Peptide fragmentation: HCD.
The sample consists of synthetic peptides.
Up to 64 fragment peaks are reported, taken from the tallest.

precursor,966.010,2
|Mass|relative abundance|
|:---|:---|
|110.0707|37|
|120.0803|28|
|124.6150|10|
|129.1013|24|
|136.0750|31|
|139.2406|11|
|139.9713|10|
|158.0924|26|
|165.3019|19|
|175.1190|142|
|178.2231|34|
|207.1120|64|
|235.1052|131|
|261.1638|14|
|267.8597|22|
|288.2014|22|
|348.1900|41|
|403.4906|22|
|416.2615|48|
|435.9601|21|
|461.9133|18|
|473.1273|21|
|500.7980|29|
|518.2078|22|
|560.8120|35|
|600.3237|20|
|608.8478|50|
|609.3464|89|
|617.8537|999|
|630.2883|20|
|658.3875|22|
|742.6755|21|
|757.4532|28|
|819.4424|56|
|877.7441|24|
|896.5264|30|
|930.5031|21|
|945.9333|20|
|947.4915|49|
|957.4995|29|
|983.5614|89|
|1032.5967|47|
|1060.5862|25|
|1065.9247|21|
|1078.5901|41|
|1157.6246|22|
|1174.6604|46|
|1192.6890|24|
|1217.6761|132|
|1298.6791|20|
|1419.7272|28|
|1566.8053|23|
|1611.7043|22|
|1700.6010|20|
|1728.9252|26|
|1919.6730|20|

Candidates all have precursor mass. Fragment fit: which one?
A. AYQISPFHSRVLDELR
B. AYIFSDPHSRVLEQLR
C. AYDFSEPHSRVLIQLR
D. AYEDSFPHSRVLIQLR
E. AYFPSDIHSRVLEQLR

Candidate B, AYIFSDPHSRVLEQLR. The counts of b and y ions that match are 4 for A, 10 for B, 5 for C, 5 for D and 8 for E.

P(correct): 99%
Interpreted peaks: 110.0707 is Imm-H, 120.0803 is Imm-F, 136.0750 is Imm-Y, 158.0924 is y1-NH3, 175.1190 is y1, 207.1120 is a2, 235.1052 is b2, 288.2014 is y2, 348.1900 is b3, 416.2615 is y3, 500.7980 is y8++, 560.8120 is y9-NH3++, 608.8478 is y10-H2O++, 609.3464 is y10-NH3++, 617.8537 is y10++, 658.3875 is y5, 757.4532 is y6, 896.5264 is y7-NH3, 930.5031 is y15++, 957.4995 is precursor-NH3++, 983.5614 is y8-NH3, 1217.6761 is y10-NH3, 1419.7272 is y12-NH3, 1566.8053 is y13-NH3